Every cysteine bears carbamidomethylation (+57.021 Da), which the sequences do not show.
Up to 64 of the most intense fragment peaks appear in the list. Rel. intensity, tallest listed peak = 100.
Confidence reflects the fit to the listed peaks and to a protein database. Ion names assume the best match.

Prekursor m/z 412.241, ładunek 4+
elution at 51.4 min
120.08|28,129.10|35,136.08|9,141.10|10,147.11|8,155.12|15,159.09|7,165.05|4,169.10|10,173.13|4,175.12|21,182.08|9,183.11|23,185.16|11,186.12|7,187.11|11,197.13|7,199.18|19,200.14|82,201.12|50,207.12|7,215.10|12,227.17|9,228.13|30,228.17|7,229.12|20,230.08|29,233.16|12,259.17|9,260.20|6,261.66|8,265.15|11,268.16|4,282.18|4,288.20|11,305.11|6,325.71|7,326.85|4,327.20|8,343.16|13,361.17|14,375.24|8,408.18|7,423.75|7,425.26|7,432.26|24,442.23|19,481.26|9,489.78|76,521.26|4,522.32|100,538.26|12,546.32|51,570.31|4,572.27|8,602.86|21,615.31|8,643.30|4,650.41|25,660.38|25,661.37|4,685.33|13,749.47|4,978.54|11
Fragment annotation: 175.12 y1, 187.11 int. VD-CO, 199.18 int. LI-CO, 200.14 a2, 201.12 int. DL-CO, 215.10 int. VD, 227.17 int. LI, 228.13 b2, 228.17 int. VK, 229.12 int. DL, 230.08 int. DN, 261.66 y4++, 288.20 y2, 325.71 y5++, 326.85 y8+++, 327.20 b3, 343.16 int. IDN, 375.24 y6++, 423.75 y7-NH3++, 425.26 y3, 432.26 y7++, 442.23 b4, 481.26 y8-NH3++, 489.78 y8++, 522.32 y4, 546.32 y9++, 602.86 y10++, 650.41 y5, 660.38 y11++, 749.47 y6, 978.54 y8
Possible identities:
* NLVDLIDNVKPHIR (confident, 99%)
Formula: C73H124N22O21
Calculated monoisotopic mass: 1644.9311 Da
Cleavages seen: 12 of 13
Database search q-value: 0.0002

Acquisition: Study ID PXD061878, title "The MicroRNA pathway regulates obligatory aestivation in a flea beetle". Species of origin: Psylliodes chrysocephalus. Recorded for this sample: material: whole body, adult females (pool of 4). The peptides come from proteins digested with trypsin. For these measurements the instrument was Q Exactive and fragmentation was done by HCD.